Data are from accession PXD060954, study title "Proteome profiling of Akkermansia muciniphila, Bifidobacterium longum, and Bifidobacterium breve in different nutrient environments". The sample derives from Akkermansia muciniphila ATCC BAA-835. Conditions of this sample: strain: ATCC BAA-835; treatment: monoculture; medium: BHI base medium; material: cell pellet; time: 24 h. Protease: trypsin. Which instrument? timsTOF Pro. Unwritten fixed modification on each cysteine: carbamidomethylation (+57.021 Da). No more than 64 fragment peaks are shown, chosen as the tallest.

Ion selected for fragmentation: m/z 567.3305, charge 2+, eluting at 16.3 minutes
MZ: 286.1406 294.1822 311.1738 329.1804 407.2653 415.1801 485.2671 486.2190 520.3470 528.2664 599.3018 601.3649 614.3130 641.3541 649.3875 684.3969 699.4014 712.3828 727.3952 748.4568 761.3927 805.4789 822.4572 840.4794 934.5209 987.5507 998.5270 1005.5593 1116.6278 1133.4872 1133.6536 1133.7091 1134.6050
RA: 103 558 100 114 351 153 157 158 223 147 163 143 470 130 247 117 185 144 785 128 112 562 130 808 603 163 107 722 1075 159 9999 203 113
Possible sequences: {"KAEGVEIIFK": "99%"}
Mods: none
Elemental formula: C53H88N12O15
Precursor mass error: -2.4 ppm
Matched intensity: 85%
Bond coverage: 9 of 9
Source protein: GTPase Der (der, B2UMV5)
Position in protein: 349-358
Protein's organism: Akkermansia muciniphila
Order not shown by the fragments: none
Assigned peaks:
  286.14 EGV internal
  294.18 y(2)
  311.17 b(3)-18
  329.18 b(3)
  407.27 y(3)
  415.18 EGVE internal
  485.27 b(5)
  520.35 y(4)
  614.31 b(6)
  649.39 y(5)
  699.40 a(7)
  727.40 b(7)
  748.46 y(6)
  805.48 y(7)
  840.48 b(8)
  934.52 y(8)
  987.55 b(9)
  1005.56 y(9)
  1133.65 parent